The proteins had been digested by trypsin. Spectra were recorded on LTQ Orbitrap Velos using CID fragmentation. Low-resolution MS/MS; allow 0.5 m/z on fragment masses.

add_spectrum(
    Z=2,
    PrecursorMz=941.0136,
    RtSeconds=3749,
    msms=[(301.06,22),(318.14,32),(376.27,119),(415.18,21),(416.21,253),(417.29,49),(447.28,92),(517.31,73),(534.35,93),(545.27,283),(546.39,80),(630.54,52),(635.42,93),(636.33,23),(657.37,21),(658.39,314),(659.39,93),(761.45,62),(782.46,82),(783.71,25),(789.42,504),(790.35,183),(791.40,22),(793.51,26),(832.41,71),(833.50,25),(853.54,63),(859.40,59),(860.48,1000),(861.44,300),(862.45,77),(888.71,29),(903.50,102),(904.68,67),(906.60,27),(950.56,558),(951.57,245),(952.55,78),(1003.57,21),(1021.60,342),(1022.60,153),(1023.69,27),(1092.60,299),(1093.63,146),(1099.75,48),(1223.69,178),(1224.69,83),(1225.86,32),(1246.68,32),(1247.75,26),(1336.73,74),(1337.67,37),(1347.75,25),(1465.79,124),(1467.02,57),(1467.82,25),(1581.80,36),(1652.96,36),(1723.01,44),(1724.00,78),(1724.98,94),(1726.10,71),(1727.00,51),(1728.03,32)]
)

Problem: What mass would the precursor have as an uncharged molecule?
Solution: Result 1880.013 Da; calc: (m/z − 1.00728) × 2.

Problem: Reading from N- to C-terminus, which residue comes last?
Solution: K = lysine.

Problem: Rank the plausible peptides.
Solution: (tmt)-ADELMAAPAFTSAK(tmt)
Conf.: confident

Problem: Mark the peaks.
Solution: y1 = 376.27, y2 = 447.28, y3 = 534.35, y4 = 635.42, y5 = 782.46, y6 = 853.54, y7 = 950.56, y8 = 1021.60, y9 = 1092.60, y10 = 1223.69, y11 = 1336.73, y12 = 1465.79, b2 = 416.21, b3 = 545.27, b4 = 658.39, b5 = 789.42, b6 = 860.48, b10 = 1246.68, b11 = 1347.75, y8-H2O = 1003.57, a5 = 761.45, a6 = 832.41, a7 = 903.50, b2 M+1 = 417.29, b3 M+1 = 546.39, y4 M+1 = 636.33, b4 M+1 = 659.39, b5 M+1 = 790.35, b6 M+1 = 861.44, y7 M+1 = 951.57, y8 M+1 = 1022.60, y9 M+1 = 1093.63, y10 M+1 = 1224.69, b10 M+1 = 1247.75, y11 M+1 = 1337.67

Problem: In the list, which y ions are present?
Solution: y1, y2, y3, y4, y5, y6, y7, y8, y9, y10, y11 and y12.

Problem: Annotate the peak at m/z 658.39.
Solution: That's b4 at m/z 658.39, in other words the first 4 residues (ADEL), charge 1+.

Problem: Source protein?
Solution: RRM domain-containing protein (PECAL_4P01170, A0A8J2X002), residues 162 to 175.